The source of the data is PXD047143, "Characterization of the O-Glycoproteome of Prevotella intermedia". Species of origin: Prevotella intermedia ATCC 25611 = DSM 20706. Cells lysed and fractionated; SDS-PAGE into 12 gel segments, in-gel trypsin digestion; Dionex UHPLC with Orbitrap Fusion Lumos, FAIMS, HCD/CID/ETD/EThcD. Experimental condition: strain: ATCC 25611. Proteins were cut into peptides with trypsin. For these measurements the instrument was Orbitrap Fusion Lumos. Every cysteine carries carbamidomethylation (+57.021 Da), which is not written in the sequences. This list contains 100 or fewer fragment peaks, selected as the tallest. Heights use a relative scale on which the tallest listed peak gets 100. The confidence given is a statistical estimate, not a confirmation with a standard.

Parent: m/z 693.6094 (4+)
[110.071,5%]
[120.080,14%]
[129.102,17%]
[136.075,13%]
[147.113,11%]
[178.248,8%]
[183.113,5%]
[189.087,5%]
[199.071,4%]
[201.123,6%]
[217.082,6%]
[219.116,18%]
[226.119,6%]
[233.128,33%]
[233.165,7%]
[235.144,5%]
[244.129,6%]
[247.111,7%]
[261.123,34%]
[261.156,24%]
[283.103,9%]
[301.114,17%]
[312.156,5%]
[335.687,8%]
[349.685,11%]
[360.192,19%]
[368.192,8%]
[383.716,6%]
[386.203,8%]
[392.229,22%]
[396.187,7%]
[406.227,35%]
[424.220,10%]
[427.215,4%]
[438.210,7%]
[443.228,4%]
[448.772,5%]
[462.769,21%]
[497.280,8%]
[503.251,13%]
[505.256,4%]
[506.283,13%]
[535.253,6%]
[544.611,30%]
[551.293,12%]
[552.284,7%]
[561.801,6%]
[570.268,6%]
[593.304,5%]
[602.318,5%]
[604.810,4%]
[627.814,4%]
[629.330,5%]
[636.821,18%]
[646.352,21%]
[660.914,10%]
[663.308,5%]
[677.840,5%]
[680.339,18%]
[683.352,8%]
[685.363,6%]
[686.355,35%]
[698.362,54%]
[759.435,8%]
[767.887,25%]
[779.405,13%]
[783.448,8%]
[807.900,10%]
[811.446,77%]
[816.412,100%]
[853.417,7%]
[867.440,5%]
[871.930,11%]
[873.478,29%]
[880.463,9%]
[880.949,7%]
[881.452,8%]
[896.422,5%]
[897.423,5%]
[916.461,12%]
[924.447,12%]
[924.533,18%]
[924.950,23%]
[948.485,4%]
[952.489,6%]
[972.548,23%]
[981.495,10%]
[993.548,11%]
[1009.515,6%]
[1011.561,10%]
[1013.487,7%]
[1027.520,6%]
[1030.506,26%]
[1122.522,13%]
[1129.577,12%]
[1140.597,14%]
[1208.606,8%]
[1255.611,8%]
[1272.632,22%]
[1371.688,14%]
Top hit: KGHDIFILSEPYVE[+14.0157]VNHVQQYNK
Probability: 90%
PTMs: methylation on E14
Calculated monoisotopic mass: 2770.4079 Da
Precursor error: +0.2 ppm
Explained intensity: 70%
Source protein: Uncharacterized protein (CUB97_09355, A0A2M8MBF3)
Residues: 99-121
Peaks accounted for:
110.071 imm(H)
120.080 imm(F)
129.102 y1-H2O
136.075 imm(Y)
147.113 y1
183.113 int. LS-H2O
189.087 int. SE-CO
199.071 int. SE-H2O
201.123 int. LS
217.082 int. SE
233.128 int. PY-CO
244.129 y2-NH3
261.123 int. PY
261.156 y2
349.685 b6++
360.192 int. PYV
406.227 b7++
424.220 y3
438.210 b4
462.769 b8++
497.280 b9-H2O++
503.251 int. PYVE[+14.0157]
506.283 b9++
535.253 y4-NH3
544.611 y13+++
551.293 b5
561.801 b10-H2O++
602.318 int. PYVE[+14.0157]V
627.814 y10-H2O++
636.821 y10++
663.308 y5-NH3
677.840 y11-NH3++
680.339 y5
686.355 y11++
698.362 b6
767.887 y12++
779.405 y6
783.448 a7
807.900 y13-NH3++
811.446 b7
816.412 y13++
871.930 y14-H2O++
916.461 y7
924.447 y15++
924.533 b8
924.950 y15++ isotope
993.548 b9-H2O
1011.561 b9
1013.487 y8-NH3
1030.506 y8
1129.577 y9
1140.597 b10
1255.611 y10-NH3
1272.632 y10